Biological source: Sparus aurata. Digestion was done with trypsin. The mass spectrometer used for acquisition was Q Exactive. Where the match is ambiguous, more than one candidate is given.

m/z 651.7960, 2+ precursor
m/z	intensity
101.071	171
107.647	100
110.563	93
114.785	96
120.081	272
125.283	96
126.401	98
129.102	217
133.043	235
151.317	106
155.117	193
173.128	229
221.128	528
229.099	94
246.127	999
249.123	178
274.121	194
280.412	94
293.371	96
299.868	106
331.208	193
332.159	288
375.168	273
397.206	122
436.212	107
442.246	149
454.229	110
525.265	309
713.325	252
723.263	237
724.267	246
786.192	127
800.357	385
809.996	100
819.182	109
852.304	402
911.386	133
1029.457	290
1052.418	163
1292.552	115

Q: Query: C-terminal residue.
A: Lysine, written K.

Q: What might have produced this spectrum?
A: C(cam)LTQSGMAGSYK, probability 99%

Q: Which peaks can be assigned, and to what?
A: {"imm. Q": 101.071, "y(1)-H2O": 129.102, "a(1)": 133.043, "a(2)": 246.127, "b(2)": 274.121, "b(3)": 375.168, "y(3)": 397.206, "y(4)-H2O": 436.212, "y(4)": 454.229, "y(5)": 525.265, "y(7)": 713.325, "y(8)": 800.357, "y(9)-NH3": 911.386, "y(10)": 1029.457}

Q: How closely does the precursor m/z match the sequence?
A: The theoretical value, m/z 651.7945, yields a relative error of +2.3 ppm.

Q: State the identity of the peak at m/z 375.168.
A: m/z 375.168 is labelled b(3), which refers to the first 3 residues (CLT), charge 1+.

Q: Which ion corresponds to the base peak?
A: The ion a(2) accounts for m/z 246.127: the first 2 residues (CL), charge 1+, minus CO.

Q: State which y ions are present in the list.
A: y3, y4, y5, y7, y8 and y10.